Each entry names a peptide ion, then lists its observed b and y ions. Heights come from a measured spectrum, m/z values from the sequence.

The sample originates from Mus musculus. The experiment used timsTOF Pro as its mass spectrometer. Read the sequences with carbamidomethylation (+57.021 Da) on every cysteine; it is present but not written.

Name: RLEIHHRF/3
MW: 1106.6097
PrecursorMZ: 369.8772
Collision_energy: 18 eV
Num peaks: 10
298.656 84 y4²⁺
322.187 63 y2
355.198 58 y5²⁺
399.235 56 b3
459.246 90 y3
512.319 100 b4
596.305 24 y4
649.378 43 b5
838.432 21 y6
951.516 32 y7

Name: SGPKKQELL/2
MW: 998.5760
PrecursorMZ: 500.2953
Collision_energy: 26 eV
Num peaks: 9
370.208 100 b4
498.303 33 b5
502.287 39 y4
626.362 43 b6
630.382 14 y5
755.405 66 b7
758.477 50 y6
855.530 30 y7
868.489 38 b8

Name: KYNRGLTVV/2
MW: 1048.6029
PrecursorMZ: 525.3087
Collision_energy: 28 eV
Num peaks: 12
318.202 9 y3
406.208 37 b3
431.286 22 y4
488.308 16 y5
562.310 19 b4
619.331 18 b5
644.409 50 y6
732.415 79 b6
758.452 91 y7
833.463 100 b7
921.515 96 y8
932.531 35 b8

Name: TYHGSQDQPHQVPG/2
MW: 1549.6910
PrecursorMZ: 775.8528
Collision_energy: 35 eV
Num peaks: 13
400.219 53 y4
402.177 100 b3
459.199 36 b4
537.278 8 y5
546.231 65 b5
634.331 67 y6
674.289 43 b6
762.389 65 y7
789.316 26 b7
877.416 60 y8
917.375 56 b8
1005.475 34 y9
1092.507 35 y10

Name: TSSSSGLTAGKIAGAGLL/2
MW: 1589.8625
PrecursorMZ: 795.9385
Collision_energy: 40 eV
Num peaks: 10
430.266 55 y5
501.303 76 y6
620.289 78 b7
721.336 100 b8
742.482 23 y8
792.373 69 b9
799.504 92 y9
849.395 24 b10
870.541 42 y10
971.588 26 y11

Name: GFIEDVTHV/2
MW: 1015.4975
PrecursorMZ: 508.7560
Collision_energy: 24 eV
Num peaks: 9
318.181 36 b3
356.193 40 y3
447.224 31 b4
455.261 48 y4
562.251 34 b5
570.288 64 y5
661.319 4 b6
699.331 100 y6
812.415 88 y7

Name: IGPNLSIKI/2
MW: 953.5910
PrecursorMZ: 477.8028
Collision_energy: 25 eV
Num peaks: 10
382.208 66 b4
460.313 81 y4
495.293 63 b5
573.397 51 y5
582.325 33 b6
687.440 39 y6
695.409 19 b7
784.493 34 y7
823.504 31 b8
841.514 100 y8

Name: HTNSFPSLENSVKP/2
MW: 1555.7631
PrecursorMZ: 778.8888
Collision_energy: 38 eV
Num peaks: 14
343.234 14 y3
353.157 71 b3
430.266 65 y4
440.189 41 b4
544.309 48 y5
587.257 100 b5
673.352 58 y6
684.310 48 b6
771.342 93 b7
786.436 69 y7
873.468 22 y8
884.426 27 b8
970.520 48 y9
1013.469 24 b9

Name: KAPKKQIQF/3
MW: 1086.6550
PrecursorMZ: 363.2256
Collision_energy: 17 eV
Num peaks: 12
341.224 45 b6²⁺
397.766 78 b7²⁺
407.229 7 y3
425.287 57 b4
444.769 66 y7²⁺
461.795 100 b8²⁺
480.287 42 y8²⁺
553.382 7 b5
663.382 43 y5
681.441 7 b6
791.477 39 y6
794.525 15 b7